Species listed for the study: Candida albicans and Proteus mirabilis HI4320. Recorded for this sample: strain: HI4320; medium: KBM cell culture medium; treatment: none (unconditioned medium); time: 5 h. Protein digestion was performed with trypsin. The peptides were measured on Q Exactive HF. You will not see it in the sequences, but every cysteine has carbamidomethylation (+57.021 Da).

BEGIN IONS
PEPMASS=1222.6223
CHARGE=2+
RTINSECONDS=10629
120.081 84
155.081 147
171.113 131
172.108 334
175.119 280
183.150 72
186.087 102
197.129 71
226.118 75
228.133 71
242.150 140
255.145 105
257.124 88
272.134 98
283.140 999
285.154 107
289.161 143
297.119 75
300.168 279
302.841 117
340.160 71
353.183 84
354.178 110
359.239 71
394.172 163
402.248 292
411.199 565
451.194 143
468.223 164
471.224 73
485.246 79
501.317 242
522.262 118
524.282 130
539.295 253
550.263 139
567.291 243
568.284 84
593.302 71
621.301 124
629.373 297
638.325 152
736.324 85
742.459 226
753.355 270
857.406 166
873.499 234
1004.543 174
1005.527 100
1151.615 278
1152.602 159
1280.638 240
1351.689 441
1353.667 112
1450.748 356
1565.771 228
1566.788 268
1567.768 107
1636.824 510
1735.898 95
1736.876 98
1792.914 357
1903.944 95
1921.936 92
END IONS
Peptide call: IGAPGQQGVADVAEFMMLQVLNR
Confidence in the match: 99%
PTMs: none | Monoisotopic mass: 2443.2352 Da | Explained intensity: 65% | Bonds covered: 19 of 22 | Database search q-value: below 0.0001 | Source protein: Type VI secretion system baseplate subunit TssK (PMI0742, B4ET54) | Position in protein: 224-246 | Species: Proteus mirabilis
Matched peaks: 120.081 (imm F), 155.081 (PG internal), 171.113 (b2), 175.119 (y1), 186.087 (GQ internal), 226.118 (GAP internal), 228.133 (QV internal), 242.150 (b3), 257.124 (QQ internal), 272.134 (y2-17), 283.140 (PGQ internal), 285.154 (QGV internal), 289.161 (y2), 354.178 (APGQ internal), 402.248 (y3), 411.199 (PGQQ internal), 468.223 (PGQQG internal), 501.317 (y4), 524.282 (b6), 567.291 (PGQQGV internal), 629.373 (y5), 742.459 (y6), 873.499 (y7), 1004.543 (y8), 1151.615 (y9), 1280.638 (y10), 1351.689 (y11), 1450.748 (y12), 1565.771 (y13), 1636.824 (y14), 1735.898 (y15), 1792.914 (y16), 1903.944 (y17-17)